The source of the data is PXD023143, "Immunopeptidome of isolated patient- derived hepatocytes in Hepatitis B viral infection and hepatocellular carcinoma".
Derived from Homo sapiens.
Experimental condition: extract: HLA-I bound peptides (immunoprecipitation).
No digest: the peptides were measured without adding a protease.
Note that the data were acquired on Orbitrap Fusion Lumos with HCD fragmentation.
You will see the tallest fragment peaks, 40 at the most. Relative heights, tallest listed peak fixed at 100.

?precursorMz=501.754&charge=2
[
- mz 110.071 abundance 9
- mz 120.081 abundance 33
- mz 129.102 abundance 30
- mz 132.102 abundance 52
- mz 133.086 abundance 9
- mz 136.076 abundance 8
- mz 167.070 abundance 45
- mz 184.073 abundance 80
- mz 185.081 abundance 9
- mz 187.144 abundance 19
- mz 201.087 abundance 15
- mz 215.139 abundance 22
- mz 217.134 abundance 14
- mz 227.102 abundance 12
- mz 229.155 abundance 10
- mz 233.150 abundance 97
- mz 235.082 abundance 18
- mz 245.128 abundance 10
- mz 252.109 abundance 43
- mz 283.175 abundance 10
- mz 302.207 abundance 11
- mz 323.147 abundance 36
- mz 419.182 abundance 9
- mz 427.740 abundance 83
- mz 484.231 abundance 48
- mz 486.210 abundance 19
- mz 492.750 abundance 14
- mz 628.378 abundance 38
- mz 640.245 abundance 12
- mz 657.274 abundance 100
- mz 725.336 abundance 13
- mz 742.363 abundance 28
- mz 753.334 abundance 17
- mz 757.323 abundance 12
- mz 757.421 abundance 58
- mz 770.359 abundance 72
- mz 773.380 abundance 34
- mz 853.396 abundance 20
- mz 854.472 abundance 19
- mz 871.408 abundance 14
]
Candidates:
1. NHAYNGLTL: firm
Modified residues: none | Formula: C44H67N13O14 | Calculated monoisotopic mass: 1001.4930 Da | Explained intensity: 48% | From protein: Aldehyde oxidase (AOX1, Q06278) | Residues: 298-306 | Species: Homo sapiens | Measured neutral mass: 1001.493 Da
Interpreted peaks: 132.102 -> y1+; 233.150 -> y2+; 252.109 -> b2+; 323.147 -> b3+; 486.210 -> b4+; 657.274 -> b6+; 770.359 -> b7+; 871.408 -> b8+; 215.139 -> y2-H2O+; 235.082 -> b2-NH3+; 640.245 -> b6-NH3+; 753.334 -> b7-NH3+; 853.396 -> b8-H2O+; 742.363 -> a7+; 492.750 -> precursor-H2O++; 110.071 -> imm(H); 136.076 -> imm(Y)